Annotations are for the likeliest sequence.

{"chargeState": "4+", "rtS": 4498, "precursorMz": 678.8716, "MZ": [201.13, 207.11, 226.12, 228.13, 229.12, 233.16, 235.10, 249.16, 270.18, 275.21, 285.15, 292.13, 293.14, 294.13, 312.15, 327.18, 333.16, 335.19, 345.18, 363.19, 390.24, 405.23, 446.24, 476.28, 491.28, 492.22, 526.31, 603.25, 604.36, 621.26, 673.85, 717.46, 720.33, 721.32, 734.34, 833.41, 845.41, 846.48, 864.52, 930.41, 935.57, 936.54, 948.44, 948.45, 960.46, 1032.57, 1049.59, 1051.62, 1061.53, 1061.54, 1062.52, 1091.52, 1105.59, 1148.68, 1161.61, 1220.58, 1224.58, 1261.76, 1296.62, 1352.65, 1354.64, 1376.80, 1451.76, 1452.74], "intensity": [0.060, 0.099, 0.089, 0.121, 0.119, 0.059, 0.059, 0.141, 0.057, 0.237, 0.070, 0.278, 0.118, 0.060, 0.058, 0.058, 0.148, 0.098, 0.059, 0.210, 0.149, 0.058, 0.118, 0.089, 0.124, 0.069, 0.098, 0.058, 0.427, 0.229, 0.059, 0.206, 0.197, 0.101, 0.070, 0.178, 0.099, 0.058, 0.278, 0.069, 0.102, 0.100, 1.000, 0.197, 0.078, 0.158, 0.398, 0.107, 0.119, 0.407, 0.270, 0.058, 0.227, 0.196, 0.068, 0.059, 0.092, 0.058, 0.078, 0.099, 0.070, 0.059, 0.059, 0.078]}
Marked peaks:
275.21  y2 +KK
390.24  y3 +D
491.28  y4 +T
604.36  y5 +L
717.46  y6 +I
864.52  y7 +F
935.57  y8 +A
1049.59  y9 +N
1148.68  y10 +V
1261.76  y11 +I
1376.80  y12 +D
228.13  b3 +VGA
1032.57  y9-NH3
226.12  internal PGA
292.13  internal GAY
333.16  internal NAF
446.24  internal NAFI
Peptide call: VGAYLPGAHEEVLDIVNAFILTDKK
Conf.: 0.99
Also possible: none close
Calculated monoisotopic mass: 2711.4534 Da | Precursor mass error: +1.4 ppm | Matched intensity: 35% | Cleavages seen: 12 of 24 | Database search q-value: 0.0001

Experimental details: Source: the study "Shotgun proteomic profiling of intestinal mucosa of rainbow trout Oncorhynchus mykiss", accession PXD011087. Sample: Oncorhynchus mykiss. Experimental condition: material: posterior intestinal mucosa; treatment: mock exposure (sterile tryptic soya broth); time: 3 days post exposure; extract: FASP tryptic digest. Enzyme used for proteolysis: trypsin. Instrument = TripleTOF 5600.